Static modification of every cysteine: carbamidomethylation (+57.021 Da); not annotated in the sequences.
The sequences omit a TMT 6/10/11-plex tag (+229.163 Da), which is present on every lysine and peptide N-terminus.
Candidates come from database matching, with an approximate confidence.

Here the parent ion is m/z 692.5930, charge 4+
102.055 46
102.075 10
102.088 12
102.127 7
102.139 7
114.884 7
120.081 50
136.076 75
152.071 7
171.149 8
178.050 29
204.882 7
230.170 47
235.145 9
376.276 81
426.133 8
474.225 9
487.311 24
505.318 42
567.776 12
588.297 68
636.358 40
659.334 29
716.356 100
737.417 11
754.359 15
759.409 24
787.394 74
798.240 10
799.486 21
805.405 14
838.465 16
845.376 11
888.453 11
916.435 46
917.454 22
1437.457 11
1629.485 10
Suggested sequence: WGDAGAEYVMESTGVFTTMEK
Match probability: 0.90
Runners-up: -
Calculated monoisotopic mass: 2766.3286 Da | Explained intensity: 73%
Peak annotations:
102.055 → imm E
120.081 → imm F
136.076 → imm Y
230.170 → intact tag
376.276 → y1
487.311 → y2-H2O
505.318 → y2
588.297 → b3
636.358 → y3
659.334 → b4
716.356 → b5
787.394 → b6
916.435 → b7
917.454 → y14-H2O++

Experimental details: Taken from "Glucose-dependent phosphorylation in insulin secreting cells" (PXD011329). The sample originates from Rattus norvegicus. Recorded for this sample: strain: INS-1E; material: cell lysate; medium: Krebs-Ringer bicarbonate HEPES buffer; multiplexed conditions: high glucose 16.7 mM and low glucose 2.5 mM at 5, 30 and 60 min. Enzyme used for proteolysis: trypsin. Spectrometer: LTQ Orbitrap Elite.